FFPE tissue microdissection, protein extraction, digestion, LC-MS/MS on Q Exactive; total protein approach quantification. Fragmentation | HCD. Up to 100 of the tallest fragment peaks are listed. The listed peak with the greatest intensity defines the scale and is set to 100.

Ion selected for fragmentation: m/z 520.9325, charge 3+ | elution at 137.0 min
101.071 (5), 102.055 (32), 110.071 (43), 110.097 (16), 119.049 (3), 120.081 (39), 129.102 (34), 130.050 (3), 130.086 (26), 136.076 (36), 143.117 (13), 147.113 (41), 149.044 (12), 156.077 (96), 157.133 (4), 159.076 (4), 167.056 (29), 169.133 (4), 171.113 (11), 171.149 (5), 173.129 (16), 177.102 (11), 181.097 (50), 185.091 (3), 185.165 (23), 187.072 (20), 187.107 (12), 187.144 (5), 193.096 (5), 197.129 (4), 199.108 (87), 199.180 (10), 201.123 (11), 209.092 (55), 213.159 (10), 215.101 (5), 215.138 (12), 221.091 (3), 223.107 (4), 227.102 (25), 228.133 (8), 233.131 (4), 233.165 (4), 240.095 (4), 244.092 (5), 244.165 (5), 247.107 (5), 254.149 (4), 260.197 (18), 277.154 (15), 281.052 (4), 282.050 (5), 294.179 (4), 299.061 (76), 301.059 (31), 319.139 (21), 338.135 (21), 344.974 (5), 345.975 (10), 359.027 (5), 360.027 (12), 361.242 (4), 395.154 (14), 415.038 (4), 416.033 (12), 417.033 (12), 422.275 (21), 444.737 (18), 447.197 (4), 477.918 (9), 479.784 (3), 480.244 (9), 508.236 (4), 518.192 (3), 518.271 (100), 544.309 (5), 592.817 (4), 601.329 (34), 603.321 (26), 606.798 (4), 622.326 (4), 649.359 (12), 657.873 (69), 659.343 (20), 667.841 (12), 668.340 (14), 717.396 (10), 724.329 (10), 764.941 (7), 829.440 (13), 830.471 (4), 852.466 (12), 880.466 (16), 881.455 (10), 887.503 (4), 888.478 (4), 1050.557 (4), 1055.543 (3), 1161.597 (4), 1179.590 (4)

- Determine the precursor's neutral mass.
  The expression (m/z − 1.00728) × 3 evaluates to 1559.776 Da.

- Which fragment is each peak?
  156.077 (y(1)), 319.139 (y(2)), 447.197 (y(3)), 888.478 (y(7)), 444.737 (y(7)^2), 518.271 (y(8)^2), 603.321 (y(10)^2), 667.841 (y(11)^2), 477.918 (y(12)^3), 227.102 (b(2)), 209.092 (b(2)-H2O), 338.135 (b(3)-H2O), 395.154 (b(4)-H2O), 508.236 (b(5)-H2O), 102.055 (a(1)), 199.108 (a(2)), 143.117 (internal-GI-CO), 159.076 (internal-EG-CO), 171.113 (internal-GI), 187.072 (internal-EG), 228.133 (internal-VQ), 101.071 (Q immonium), 110.071 (H immonium), 120.081 (F immonium), 136.076 (Y immonium), 668.340 (y(11)^2 M+1)

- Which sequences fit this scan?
  1) EPEGIFSRVVQYH: 99%